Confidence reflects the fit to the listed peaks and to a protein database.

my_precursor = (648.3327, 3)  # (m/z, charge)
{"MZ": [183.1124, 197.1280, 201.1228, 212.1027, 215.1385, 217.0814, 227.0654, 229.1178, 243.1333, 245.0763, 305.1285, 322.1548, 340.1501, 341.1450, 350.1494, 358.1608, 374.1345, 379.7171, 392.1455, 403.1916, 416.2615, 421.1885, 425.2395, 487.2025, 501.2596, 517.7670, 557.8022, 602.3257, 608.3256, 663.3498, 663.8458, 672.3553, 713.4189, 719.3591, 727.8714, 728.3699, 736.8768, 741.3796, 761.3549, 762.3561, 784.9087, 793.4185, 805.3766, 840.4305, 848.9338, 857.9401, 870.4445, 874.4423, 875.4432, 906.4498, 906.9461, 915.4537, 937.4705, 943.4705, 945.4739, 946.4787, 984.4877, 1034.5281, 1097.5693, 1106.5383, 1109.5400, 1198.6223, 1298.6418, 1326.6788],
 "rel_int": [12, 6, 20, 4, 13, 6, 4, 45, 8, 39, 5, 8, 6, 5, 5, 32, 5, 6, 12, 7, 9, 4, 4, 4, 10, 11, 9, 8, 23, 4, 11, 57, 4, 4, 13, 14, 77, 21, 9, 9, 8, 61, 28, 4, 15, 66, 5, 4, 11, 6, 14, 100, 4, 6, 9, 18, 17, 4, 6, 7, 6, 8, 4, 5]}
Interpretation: IDELEQTINERGEQIR (confidence 0.99)
PTMs: none; Molecular formula: C80H135N25O31; Precursor error: +0.4 ppm; Bonds covered: 11 of 15; Organism: Chlorobaculum tepidum; Precursor neutral mass: 1941.976 Da; Residues whose order the peaks leave open: N9-E10, G12-E13, Q14-R16
Marked peaks: 197.13: internal-TI-H2O; 201.12: a2; 215.14: internal-TI; 217.08: internal-DE-CO; 227.07: internal-DE-H2O; 229.12: b2; 243.13: internal-EL; 245.08: internal-DE; 340.15: b3-H2O; 358.16: b3; 379.72: y6 2+; 416.26: y3; 487.20: internal-DELE; 501.26: y8 2+; 557.80: y9 2+; 602.33: y5; 608.33: y10 2+; 663.35: y11-H2O 2+; 663.85: y11-NH3 2+; 672.36: y11 2+; 727.87: y12-H2O 2+; 728.37: y12-NH3 2+; 736.88: y12 2+; 784.91: y13-NH3 2+; 793.42: y13 2+; 848.93: y14-H2O 2+; 857.94: y14 2+; 870.44: y7-NH3; 906.45: y15-H2O 2+; 906.95: y15-NH3 2+; 915.45: y15 2+; 984.49: y8-NH3; 1097.57: y9-NH3; 1198.62: y10-NH3; 1326.68: y11-NH3

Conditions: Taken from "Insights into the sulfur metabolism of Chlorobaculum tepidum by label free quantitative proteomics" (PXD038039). The biological material was derived from Chlorobaculum tepidum TLS. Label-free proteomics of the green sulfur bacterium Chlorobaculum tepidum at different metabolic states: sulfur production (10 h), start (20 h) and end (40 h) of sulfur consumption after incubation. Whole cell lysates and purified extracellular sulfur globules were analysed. The sample: material: extracellular sulfur globules; time: 20 hours post incubation. Cleavage enzyme: trypsin. Dissociation method: HCD.